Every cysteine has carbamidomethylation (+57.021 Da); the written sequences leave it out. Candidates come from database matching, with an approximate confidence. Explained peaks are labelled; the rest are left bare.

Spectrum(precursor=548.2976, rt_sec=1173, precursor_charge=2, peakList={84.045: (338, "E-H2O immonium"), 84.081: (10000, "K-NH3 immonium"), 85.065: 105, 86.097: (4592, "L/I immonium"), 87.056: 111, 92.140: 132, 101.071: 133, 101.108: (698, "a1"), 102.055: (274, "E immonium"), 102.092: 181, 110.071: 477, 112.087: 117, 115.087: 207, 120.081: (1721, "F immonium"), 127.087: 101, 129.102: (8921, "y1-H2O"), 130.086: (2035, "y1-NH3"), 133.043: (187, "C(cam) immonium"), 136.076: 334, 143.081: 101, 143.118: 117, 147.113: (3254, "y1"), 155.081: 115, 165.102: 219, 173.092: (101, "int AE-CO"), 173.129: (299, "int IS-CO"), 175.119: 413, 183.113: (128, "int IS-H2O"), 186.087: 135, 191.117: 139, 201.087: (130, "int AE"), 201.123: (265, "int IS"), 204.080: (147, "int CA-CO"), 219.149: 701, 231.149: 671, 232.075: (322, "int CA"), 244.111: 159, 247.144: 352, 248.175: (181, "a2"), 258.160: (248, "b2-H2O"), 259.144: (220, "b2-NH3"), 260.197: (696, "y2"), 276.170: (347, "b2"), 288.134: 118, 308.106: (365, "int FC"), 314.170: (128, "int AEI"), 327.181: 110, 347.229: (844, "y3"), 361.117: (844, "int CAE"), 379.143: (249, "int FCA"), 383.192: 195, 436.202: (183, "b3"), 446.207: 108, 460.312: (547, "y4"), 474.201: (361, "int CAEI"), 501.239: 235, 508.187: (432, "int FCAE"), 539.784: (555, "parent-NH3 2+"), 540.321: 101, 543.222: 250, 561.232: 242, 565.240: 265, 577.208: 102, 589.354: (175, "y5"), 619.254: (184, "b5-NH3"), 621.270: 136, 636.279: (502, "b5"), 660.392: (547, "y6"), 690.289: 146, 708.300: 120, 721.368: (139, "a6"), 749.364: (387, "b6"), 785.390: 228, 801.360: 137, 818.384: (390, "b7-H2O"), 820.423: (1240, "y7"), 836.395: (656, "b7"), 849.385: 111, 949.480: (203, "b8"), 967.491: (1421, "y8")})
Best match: KFCAEISIK (prob. 99%)
Chemical formula: C49H82N12O14S; Calculated mass: 1094.5794 Da; Error: +1.1 ppm; Intensity explained: 86%; Backbone bonds with an ion: 8 of 8; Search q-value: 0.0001; Taxon: Roseburia intestinalis

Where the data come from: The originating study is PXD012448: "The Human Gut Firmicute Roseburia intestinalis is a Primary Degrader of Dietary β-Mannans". Organism(s): Roseburia intestinalis L1-82. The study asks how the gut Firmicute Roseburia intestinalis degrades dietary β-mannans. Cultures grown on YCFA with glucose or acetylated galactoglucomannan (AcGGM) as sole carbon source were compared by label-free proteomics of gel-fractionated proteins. Sample conditions: strain: L1-82; genome: PRJNA30005; medium: YCFA with 0.5% glucose; time: mid-exponential phase. The peptides come from proteins digested with trypsin. Spectra were acquired by HCD fragmentation; the instrument was Q Exactive.